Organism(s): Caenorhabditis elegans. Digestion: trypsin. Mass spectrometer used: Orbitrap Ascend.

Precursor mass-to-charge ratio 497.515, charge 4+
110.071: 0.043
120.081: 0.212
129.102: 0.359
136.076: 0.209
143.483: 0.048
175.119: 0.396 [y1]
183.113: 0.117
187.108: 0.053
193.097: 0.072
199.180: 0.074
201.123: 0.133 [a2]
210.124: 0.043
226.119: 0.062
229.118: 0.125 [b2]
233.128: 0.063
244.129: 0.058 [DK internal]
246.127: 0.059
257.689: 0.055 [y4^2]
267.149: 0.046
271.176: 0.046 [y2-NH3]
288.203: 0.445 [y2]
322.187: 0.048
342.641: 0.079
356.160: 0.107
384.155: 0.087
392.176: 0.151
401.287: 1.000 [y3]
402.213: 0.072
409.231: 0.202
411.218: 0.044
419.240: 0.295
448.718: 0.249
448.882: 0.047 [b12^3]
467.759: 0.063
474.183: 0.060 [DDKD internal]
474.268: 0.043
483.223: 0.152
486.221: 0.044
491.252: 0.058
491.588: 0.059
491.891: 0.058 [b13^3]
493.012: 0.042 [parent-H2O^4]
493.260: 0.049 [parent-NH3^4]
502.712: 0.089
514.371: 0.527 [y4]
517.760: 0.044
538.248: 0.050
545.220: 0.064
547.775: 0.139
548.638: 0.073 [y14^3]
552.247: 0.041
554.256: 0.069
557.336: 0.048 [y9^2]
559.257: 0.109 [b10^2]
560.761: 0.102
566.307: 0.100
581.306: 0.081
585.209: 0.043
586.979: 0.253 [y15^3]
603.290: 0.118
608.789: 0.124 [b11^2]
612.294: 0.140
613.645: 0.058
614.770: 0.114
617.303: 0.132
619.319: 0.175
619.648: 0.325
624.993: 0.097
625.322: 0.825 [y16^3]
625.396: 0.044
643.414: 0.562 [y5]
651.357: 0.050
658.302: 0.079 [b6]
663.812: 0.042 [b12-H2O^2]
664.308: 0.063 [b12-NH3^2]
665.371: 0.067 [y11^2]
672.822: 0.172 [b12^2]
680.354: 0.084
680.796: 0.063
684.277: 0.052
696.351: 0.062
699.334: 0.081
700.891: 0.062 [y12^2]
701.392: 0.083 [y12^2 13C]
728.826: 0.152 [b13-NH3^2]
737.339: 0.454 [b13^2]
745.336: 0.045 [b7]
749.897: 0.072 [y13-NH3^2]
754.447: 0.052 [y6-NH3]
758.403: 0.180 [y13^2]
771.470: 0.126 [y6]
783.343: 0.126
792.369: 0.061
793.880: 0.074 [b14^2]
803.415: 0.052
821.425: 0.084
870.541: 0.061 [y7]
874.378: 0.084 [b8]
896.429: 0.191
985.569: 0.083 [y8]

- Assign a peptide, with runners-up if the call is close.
  IDDKDASQ[+0.9840]KDVQELLLR
P(correct): 99%
Competing matches: none close

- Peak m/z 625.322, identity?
  The peak at m/z 625.322 is the ion y16^3, which here means the last 16 residues (DDKDASQKDVQELLLR), charge 3+.

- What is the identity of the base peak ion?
  m/z 401.287 is labelled y3, which refers to the last 3 residues (LLR), charge 1+.

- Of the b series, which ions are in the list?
  b2, b6, b7, b8, b10, b11, b12, b13 and b14.

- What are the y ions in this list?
  y1, y2, y3, y4, y5, y6, y7, y8, y9, y11, y12, y13, y14, y15 and y16.